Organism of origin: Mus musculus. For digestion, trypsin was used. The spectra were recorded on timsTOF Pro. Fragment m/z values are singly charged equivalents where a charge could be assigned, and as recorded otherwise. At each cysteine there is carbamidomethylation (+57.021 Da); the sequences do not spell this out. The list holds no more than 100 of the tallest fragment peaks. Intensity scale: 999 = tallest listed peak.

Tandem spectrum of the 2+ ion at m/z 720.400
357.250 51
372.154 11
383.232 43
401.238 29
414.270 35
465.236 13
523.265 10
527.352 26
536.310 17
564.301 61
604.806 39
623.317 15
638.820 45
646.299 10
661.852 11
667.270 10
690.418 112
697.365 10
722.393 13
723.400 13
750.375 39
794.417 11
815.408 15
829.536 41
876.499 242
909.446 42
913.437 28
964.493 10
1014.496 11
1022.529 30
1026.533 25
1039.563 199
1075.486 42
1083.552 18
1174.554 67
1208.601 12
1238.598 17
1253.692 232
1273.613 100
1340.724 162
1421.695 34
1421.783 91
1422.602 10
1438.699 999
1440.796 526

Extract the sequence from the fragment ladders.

From precursor m/z 720.400 and charge 2+, the neutral mass comes to 1438.785 Da.

y ladder (C-terminus first), start = water + proton (19.018):
y? 357.250: +338.232 = residues not identified by this step
y? 414.270: +57.020 = G
y? 527.352: +113.082 = L/I
y? 690.418: +163.066 = Y
y? 876.499: +186.081 = W
y? 1039.563: +163.064 = Y
y? 1253.692: +214.129 = a gap (could be L/I + T, in either order)
y? 1340.724: +87.032 = S
Gap between the last y ion and the whole peptide (MH+): 99.07 = V

From the N-terminus, the b series, with one proton (1.007) as its origin:
b? 401.238: +400.231 = residues not identified by this step
b? 564.301: +163.063 = Y
b? 750.375: +186.074 = W
b? 913.437: +163.062 = Y
b? 1026.533: +113.096 = L/I
b? 1083.552: +57.019 = G
Last b ion to whole peptide (MH+, less water): 338.23 = residues not identified by this step

Combined: VS{214.129}YWYLG{338.232}. These steps give only the mass of each gap. Read L as L or I.

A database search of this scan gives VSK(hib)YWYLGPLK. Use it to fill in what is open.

- K(hib): calculated 214.132, observed 214.129
- PLK: calculated 338.232, observed 338.232
The whole peptide comes to 1438.786 Da, against 1438.785 measured.

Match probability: 0.90
Annotation:
| m/z | ion |
|---|---|
| 357.250 | y(3) |
| 383.232 | b(3)-H2O |
| 401.238 | b(3) |
| 414.270 | y(4) |
| 465.236 | internal-SK(hib)Y |
| 527.352 | y(5) |
| 536.310 | a(4) |
| 564.301 | b(4) |
| 661.852 | y(10)-H2O 2+ |
| 690.418 | y(6) |
| 750.375 | b(5) |
| 876.499 | y(7) |
| 913.437 | b(6) |
| 1022.529 | y(8)-NH3 |
| 1026.533 | b(7) |
| 1039.563 | y(8) |
| 1083.552 | b(8) |
| 1253.692 | y(9) |
| 1340.724 | y(10) |